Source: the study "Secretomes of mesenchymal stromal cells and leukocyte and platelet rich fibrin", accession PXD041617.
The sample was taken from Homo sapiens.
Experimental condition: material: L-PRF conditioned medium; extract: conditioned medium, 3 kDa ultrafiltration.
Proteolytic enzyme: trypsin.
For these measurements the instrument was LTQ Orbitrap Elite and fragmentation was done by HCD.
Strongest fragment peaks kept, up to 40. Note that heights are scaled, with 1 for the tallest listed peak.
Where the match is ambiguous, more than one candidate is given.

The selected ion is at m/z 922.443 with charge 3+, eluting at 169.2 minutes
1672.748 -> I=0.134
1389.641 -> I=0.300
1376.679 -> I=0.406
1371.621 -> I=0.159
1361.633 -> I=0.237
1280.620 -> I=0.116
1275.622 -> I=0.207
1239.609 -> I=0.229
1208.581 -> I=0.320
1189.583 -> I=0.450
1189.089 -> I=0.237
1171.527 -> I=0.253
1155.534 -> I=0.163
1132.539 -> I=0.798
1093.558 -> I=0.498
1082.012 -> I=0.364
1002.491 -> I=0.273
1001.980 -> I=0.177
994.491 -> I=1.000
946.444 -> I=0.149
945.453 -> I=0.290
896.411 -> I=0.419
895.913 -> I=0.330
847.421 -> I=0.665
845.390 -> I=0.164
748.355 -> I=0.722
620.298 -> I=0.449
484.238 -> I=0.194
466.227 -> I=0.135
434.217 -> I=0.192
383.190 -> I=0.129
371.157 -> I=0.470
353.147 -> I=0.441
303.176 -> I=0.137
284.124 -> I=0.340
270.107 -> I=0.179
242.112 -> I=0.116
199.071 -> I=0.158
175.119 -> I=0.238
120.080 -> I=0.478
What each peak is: no ion series assigned
Rank 1: none found
Measured neutral mass: 2764.307 Da